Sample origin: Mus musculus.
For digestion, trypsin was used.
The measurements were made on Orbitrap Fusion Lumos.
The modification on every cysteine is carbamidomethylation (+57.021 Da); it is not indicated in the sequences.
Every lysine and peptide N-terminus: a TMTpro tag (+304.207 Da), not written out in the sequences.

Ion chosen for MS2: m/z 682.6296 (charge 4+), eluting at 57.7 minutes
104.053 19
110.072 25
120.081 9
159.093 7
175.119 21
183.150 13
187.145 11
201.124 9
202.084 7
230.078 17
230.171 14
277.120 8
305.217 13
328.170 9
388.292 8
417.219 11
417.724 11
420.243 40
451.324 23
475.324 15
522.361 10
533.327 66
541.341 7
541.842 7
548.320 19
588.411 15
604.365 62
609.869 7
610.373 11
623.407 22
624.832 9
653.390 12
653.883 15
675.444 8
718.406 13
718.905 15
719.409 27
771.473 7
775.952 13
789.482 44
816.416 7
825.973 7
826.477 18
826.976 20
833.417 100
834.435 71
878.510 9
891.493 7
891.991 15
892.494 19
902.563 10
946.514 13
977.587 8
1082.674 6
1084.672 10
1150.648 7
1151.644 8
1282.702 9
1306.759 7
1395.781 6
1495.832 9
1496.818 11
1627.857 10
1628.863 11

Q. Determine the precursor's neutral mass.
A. Computed: 2726.489 Da. Method: (m/z − 1.00728) × 4.

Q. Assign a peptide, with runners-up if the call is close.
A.
- DLANDIMTLMSHTKPYIR, 0.99

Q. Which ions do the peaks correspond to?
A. y1 = 175.12, y4 = 548.32, y6^2 = 541.34, y7^2 = 609.87, y8^2 = 653.39, y9^2 = 718.91, y11^2 = 825.97, y12^2 = 891.49, b1 = 420.24, b2 = 533.33, b3 = 604.37, b4 = 718.41, b6 = 946.51, b5-NH3 = 816.42, int. ND-CO = 202.08, int. ND = 230.08, imm(M) = 104.05, imm(H) = 110.07, cleaved tag = 305.22, y6^2+i = 541.84, y7^2+i = 610.37

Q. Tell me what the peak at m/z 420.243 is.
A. The ion observed at m/z 420.243 is b1. It represents the first residue (D), charge 1+.

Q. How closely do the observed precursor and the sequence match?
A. Since the calculated m/z is 682.6259, the error works out to +5.4 ppm.

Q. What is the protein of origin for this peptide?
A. AP-3 complex subunit delta-1 (Ap3d1, O54774), residues 146 to 163.